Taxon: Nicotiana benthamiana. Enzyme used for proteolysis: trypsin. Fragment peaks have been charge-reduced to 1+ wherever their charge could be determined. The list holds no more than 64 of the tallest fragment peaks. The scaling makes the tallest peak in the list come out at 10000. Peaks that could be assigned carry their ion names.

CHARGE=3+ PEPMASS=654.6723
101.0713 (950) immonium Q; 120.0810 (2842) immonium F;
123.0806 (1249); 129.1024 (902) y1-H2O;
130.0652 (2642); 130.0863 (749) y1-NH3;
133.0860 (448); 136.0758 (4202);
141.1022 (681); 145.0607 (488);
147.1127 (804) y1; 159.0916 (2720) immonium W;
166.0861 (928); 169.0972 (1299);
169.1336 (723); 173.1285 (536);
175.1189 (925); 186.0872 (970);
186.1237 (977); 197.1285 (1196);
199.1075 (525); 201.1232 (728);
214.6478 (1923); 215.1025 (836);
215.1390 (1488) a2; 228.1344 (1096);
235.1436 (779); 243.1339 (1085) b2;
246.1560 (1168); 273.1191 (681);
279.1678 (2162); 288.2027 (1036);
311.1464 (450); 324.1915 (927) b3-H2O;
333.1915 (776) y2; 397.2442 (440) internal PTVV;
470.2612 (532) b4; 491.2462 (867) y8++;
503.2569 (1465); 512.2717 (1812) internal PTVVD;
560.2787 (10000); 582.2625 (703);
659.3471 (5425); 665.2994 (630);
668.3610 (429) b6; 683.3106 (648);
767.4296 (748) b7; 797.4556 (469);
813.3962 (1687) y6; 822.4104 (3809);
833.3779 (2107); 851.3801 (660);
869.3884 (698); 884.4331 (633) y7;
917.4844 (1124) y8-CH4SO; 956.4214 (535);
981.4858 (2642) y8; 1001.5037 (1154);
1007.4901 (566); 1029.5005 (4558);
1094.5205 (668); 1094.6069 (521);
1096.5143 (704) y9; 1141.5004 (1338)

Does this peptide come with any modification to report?
Yes, specifically oxidation on M14.

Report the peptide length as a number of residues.
17 amino acid residues.

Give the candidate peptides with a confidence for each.
EIVQPTVVDPASFM(+15.99)VWK (confidence 99%)

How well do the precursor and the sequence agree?
The mass error is -0.9 ppm, as the calculated m/z is 654.6729.

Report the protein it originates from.
Methylenetetrahydrofolate reductase (J7EQ04, Nicotiana sylvestris), residues 525 to 541 (other genes whose proteins hold it: 5).

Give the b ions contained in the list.
b2, b4, b6 and b7.

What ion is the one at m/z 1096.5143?
The identity of the m/z 1096.5143 peak is y9: the last 9 residues (DPASFMVWK), charge 1+.